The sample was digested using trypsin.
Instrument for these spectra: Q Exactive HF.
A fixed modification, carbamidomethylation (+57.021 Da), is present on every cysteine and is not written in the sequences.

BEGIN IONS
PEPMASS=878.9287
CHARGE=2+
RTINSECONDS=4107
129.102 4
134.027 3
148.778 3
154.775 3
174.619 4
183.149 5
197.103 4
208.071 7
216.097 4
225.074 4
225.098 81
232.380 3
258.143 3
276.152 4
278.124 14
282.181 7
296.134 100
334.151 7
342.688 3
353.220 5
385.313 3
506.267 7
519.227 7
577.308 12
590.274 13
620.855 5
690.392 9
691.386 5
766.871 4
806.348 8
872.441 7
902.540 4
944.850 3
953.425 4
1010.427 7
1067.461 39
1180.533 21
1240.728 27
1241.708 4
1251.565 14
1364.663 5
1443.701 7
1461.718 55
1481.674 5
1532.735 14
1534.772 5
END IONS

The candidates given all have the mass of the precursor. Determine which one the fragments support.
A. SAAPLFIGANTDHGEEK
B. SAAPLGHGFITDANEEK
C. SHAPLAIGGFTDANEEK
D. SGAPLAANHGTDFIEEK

SHAPLAIGGFTDANEEK, listed as C. b and y ion matches: 2 for A, 4 for B, 18 for C and 3 for D.

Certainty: high
Fragment annotation:
- 276.152: y2
- 590.274: y5
- 806.348: y7
- 953.425: y8
- 1010.427: y9
- 1067.461: y10
- 1180.533: y11
- 1251.565: y12
- 1364.663: y13
- 1461.718: y14
- 1532.735: y15
- 766.871: y15(2+)
- 225.098: b2
- 296.134: b3
- 506.267: b5
- 577.308: b6
- 690.392: b7
- 1481.674: b15
- 129.102: y1-H2O
- 258.143: y2-H2O
- 1443.701: y14-H2O
- 278.124: b3-H2O
- 197.103: a2
- 282.181: int. APL